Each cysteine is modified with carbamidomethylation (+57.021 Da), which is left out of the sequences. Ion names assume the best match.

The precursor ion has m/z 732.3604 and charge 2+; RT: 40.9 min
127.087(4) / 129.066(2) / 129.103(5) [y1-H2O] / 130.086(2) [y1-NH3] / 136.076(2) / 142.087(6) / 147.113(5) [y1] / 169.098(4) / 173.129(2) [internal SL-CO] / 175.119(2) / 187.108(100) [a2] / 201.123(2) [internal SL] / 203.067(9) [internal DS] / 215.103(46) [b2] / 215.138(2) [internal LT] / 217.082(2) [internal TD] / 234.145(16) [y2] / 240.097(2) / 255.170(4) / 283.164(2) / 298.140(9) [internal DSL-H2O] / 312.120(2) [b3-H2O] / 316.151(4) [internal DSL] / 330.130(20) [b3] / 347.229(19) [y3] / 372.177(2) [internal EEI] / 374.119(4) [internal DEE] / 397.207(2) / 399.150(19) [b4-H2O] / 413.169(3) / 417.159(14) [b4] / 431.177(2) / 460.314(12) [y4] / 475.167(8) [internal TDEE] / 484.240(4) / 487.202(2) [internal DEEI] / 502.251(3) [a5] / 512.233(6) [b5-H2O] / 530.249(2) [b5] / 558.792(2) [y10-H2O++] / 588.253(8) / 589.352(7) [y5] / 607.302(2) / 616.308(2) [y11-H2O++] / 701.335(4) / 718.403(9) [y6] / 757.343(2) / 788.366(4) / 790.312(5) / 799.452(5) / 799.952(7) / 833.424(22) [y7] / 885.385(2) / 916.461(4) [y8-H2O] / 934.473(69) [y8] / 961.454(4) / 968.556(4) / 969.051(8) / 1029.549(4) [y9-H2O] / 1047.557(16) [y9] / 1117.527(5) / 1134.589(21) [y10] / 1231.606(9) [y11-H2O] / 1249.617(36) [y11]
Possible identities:
- DVDSLTDEEILSK [confident]
PTMs: none | Precursor mass error: +1.6 ppm | Matched intensity: 84% | From protein: Synaptotagmin-17 (SYT17, Q9BSW7) | Organism: Homo sapiens

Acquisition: The sample derives from Homo sapiens. Fragmentation used: HCD.